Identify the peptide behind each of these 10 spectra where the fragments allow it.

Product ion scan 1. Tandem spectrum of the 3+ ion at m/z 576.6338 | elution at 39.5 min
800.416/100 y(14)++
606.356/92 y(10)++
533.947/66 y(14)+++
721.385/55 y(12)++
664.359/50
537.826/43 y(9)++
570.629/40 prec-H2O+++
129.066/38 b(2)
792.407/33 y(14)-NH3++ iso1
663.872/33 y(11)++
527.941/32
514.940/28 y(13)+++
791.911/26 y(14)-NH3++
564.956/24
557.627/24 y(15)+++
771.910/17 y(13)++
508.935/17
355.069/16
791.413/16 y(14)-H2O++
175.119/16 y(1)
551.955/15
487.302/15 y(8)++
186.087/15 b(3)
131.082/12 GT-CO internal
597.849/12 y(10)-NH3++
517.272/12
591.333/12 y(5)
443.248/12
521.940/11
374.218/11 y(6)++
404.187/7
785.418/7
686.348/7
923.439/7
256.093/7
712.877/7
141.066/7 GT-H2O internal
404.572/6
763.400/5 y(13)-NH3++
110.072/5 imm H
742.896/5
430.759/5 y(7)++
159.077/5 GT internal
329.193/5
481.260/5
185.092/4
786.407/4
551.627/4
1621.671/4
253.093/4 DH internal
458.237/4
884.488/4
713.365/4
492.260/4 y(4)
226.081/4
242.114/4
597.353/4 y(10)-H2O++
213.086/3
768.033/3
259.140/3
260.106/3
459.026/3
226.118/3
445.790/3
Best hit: GAGTDDHTLIRVMVSR - 99%

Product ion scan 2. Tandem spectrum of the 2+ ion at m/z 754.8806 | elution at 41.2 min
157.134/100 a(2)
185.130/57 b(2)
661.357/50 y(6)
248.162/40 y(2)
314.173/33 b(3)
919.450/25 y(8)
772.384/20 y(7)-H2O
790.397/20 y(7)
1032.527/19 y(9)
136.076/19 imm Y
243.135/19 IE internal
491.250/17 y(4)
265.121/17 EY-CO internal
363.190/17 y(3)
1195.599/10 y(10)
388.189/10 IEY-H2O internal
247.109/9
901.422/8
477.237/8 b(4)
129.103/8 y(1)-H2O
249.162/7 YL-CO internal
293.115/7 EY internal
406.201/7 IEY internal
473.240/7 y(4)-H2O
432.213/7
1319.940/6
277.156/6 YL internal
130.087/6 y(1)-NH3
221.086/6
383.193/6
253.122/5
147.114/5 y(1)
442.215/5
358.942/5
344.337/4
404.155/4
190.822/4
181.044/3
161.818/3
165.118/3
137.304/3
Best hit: AIEYLEQ(+0.98)GIQDTK - 99%

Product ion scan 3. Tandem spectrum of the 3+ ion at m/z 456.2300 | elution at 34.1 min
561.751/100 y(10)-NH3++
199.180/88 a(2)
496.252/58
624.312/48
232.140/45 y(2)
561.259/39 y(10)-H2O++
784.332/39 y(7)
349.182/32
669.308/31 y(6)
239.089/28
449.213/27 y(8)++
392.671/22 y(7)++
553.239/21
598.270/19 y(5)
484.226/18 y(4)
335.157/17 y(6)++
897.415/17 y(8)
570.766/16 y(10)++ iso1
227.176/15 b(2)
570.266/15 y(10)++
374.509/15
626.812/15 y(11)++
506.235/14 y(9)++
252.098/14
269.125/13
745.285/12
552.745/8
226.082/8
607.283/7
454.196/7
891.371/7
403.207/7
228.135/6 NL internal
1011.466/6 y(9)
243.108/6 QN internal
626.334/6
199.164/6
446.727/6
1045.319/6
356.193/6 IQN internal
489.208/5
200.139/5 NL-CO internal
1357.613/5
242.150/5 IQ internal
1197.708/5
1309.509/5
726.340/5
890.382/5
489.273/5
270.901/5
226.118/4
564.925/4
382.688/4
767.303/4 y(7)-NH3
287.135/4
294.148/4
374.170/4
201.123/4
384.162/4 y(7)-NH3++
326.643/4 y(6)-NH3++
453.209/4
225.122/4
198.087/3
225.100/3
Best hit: LIQNLDANHDGR as its M+1 isotope - 65% / LIQ(+0.98)NLDANHDGR - 20%
The 1 Da shift has two readings: isotope or deamidation.

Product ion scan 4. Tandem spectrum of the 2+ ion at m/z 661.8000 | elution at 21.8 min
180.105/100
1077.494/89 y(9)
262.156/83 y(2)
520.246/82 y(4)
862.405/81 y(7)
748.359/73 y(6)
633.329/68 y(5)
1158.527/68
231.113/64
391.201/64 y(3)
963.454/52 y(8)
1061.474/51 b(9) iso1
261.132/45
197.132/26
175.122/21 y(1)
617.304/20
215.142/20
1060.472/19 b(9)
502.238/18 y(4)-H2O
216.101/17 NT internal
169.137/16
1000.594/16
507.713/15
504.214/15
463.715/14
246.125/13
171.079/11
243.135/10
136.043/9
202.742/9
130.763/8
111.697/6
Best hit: LMNTNDLEESR as its M+1 isotope - 80% / LMN(+0.98)TNDLEESR - 10%
The 1 Da shift has two readings: isotope or deamidation.

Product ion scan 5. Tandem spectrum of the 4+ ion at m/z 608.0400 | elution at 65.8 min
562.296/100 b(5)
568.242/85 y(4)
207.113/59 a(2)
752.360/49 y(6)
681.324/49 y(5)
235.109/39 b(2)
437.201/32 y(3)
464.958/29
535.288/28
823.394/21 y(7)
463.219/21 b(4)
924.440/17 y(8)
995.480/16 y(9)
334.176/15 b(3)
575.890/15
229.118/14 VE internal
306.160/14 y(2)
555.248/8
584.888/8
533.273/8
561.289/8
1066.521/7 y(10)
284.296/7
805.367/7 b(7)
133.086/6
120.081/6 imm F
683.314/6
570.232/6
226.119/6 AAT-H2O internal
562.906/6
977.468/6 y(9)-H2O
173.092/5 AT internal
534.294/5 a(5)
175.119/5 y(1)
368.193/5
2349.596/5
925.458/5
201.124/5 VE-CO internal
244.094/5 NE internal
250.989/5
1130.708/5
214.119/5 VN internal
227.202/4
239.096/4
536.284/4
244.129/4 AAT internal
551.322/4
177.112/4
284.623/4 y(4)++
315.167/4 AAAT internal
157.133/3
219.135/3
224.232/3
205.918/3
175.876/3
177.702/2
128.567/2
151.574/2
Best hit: SFVEVNEEGTEAAAATAAIMMMR - 90%

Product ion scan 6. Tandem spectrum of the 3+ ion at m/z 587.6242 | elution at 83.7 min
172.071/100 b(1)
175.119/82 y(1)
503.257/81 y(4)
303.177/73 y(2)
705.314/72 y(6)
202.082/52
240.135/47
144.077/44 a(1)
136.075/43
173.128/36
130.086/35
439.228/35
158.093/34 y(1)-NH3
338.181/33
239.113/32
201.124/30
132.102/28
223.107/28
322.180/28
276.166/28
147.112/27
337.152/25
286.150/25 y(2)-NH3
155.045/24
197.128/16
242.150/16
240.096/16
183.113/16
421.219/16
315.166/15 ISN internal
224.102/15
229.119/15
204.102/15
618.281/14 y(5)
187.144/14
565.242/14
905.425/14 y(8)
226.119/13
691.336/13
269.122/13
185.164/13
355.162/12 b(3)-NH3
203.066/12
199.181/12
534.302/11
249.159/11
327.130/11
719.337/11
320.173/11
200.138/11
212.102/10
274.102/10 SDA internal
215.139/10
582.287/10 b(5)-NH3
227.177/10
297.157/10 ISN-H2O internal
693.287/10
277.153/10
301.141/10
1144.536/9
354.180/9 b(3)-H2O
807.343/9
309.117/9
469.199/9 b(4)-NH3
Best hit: (+43.01)-QISNLQQSISDAEQR as its M+1 isotope - 90%

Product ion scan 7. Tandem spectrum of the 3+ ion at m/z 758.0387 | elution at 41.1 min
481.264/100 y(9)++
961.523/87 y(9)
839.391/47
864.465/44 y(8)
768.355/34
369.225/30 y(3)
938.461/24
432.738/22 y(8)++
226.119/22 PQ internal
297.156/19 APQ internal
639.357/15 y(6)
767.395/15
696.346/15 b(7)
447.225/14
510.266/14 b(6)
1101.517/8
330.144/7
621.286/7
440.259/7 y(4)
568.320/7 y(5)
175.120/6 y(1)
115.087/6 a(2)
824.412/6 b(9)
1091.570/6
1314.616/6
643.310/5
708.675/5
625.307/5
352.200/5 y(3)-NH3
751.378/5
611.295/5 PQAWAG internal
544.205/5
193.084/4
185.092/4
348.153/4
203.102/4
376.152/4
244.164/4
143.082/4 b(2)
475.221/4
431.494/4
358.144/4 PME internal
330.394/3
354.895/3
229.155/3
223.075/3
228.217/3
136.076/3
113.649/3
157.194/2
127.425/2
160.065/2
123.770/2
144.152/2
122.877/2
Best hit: AAAPQAWAGPMEEPPQAQAPPR as its M+1 isotope - 90%

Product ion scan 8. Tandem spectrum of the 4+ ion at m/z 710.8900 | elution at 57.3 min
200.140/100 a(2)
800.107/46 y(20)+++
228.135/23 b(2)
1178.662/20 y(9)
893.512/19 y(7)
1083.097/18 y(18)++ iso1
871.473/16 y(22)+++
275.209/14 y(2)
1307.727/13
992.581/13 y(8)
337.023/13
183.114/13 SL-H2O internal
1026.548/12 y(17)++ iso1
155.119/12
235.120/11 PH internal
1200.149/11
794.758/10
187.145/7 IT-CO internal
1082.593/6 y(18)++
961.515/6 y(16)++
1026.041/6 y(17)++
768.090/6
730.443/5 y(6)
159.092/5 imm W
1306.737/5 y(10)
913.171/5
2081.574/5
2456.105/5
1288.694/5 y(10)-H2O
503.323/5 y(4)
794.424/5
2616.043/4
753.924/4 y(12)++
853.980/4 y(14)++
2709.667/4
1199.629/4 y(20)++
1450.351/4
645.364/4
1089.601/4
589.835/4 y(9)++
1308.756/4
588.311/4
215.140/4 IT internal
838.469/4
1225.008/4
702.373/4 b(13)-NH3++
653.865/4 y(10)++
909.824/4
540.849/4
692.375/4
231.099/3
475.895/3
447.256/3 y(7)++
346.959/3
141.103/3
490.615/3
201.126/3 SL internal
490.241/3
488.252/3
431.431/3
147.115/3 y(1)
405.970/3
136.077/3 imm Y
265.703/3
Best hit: NITLPHLESQSLSIQWVYNILDKK as its M+1 isotope - 90%

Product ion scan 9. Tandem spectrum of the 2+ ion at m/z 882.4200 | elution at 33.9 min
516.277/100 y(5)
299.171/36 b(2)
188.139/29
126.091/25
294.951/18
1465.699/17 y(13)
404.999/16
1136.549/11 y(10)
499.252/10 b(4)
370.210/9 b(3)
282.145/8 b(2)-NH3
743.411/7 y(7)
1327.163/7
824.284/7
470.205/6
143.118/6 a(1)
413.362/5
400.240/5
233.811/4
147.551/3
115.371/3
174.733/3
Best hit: (+42.01)-KQAEETYENIPGQSK - 90%

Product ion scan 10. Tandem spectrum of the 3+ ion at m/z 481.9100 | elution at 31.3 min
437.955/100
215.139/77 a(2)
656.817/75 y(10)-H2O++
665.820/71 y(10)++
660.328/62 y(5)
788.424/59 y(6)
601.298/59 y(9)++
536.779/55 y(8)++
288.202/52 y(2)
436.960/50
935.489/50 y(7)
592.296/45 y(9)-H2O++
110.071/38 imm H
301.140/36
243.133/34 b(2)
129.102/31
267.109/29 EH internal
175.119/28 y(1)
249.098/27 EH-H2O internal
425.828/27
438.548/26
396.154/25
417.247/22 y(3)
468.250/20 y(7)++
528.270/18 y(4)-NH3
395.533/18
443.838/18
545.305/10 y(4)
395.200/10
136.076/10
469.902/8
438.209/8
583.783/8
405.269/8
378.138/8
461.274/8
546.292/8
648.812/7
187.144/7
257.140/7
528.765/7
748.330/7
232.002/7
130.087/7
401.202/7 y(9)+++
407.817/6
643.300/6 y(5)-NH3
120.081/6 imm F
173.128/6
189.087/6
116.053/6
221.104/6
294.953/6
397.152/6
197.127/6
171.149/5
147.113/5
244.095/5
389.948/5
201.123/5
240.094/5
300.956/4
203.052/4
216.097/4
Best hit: LEEHFKN(+0.98)QELR - 80% / LEEHFKNQ(+0.98)ELR - 20%
The fragments leave the site open.

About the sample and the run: Sample source (organism): Homo sapiens. The proteins had been digested by trypsin. The method of fragmentation was HCD.